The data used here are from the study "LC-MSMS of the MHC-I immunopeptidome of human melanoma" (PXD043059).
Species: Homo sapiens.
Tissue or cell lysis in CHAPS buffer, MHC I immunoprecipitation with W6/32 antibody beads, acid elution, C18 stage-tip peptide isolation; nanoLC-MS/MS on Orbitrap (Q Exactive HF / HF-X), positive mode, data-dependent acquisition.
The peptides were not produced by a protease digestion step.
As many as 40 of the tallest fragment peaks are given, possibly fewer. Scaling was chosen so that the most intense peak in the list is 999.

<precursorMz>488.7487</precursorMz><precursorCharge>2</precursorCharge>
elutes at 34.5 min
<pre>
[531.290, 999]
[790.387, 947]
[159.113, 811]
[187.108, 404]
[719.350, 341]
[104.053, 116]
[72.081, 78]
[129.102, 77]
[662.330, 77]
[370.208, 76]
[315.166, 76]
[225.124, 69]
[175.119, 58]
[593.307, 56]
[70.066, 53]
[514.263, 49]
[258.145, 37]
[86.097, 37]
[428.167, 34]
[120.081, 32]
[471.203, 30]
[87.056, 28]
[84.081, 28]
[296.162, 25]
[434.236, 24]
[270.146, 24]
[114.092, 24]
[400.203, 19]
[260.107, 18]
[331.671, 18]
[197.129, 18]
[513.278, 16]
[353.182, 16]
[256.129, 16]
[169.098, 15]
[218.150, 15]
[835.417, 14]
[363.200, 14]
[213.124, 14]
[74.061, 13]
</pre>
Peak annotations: 175.119 -> y1+ +R, 363.200 -> y3+ +TS, 434.236 -> y4+ +A, 531.290 -> y5+ +P, 662.330 -> y6+ +M, 331.671 -> y6++, 719.350 -> y7+ +G, 790.387 -> y8+ +A, 187.108 -> b2+ +SV, 258.145 -> b3+ +A, 315.166 -> b4+ +G, 513.278 -> y5-H2O+, 514.263 -> y5-NH3+, 169.098 -> b2-H2O+, 159.113 -> a2+, 260.107 -> AGM internal, 270.146 -> PAT internal, 70.066 -> imm. P, 72.081 -> imm. V, 74.061 -> imm. T, 104.053 -> imm. M
Likeliest peptide: SVAGMPATSR (confidence 0.99)
Molecular formula: C39H69N13O14S; Calculated monoisotopic mass: 975.4808 Da; Precursor error: +2.1 ppm; Bonds covered: 7 of 9; Source protein: Runt-related transcription factor 3 (RUNX3, Q13761); Protein positions: 293-302; Species: Homo sapiens; Order not shown by the fragments: S1-V2, T8-S9